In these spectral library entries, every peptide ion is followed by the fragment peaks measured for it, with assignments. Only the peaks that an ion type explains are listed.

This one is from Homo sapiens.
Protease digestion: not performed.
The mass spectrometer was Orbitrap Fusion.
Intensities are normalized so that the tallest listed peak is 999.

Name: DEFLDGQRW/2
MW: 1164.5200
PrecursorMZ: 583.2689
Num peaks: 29
102.055 36 E immonium
120.081 473 F immonium
159.092 10 W immonium
186.087 22 internal GQ
205.097 11 y1
217.082 473 a2
229.118 19 internal LD
233.165 127 internal FL-CO
245.077 656 b2
261.160 26 internal FL
301.115 21 internal DGQ
342.188 46 internal GQR
344.172 85 y2-NH3
376.187 28 internal FLD
392.145 130 b3
457.216 51 internal DGQR
472.230 18 y3-NH3
489.258 41 y3
529.253 44 y4-NH3
546.279 949 y4
643.293 39 y5-H2O
644.278 58 y5-NH3
661.306 999 y5
756.380 25 y6-H2O
757.365 35 y6-NH3
774.391 780 y6
904.433 24 y7-NH3
921.459 563 y7
961.433 10 b8
Confidence: 0.99

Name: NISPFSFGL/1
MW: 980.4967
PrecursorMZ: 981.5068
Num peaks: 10
189.124 193 y2
200.140 414 a2
228.135 811 b2
315.167 415 b3
336.191 216 y3
412.220 78 b4
423.224 179 y4
649.335 216 y6-H2O
667.347 999 y6
754.378 69 y7
Confidence: 0.99

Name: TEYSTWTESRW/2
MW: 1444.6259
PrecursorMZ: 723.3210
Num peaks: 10
136.076 323 Y immonium
203.103 498 a2
231.098 401 b2
448.232 259 y3
474.222 114 y7-H2O²⁺
678.323 776 y5
864.401 611 y6
965.449 577 y7
1052.478 826 y8
1215.546 999 y9
Confidence: 0.99

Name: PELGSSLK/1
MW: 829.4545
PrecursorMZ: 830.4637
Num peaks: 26
147.113 131 y1
199.108 276 a2
201.124 257 internal SL
227.103 809 b2
260.197 129 y2
340.187 429 b3
345.177 110 internal LGSS
347.229 259 y3
397.208 234 b4
434.262 324 y4
456.247 76 a5
466.230 148 b5-H2O
473.272 86 y5-H2O
484.240 175 b5
491.282 696 y5
553.259 346 b6-H2O
571.269 137 b6
586.357 81 y6-H2O
604.367 999 y6
656.362 416 a7
666.346 198 b7-H2O
684.357 158 b7
715.401 144 y7-H2O
733.409 274 y7
812.452 388 precursor-H2O
813.433 136 precursor-NH3
Confidence: 0.99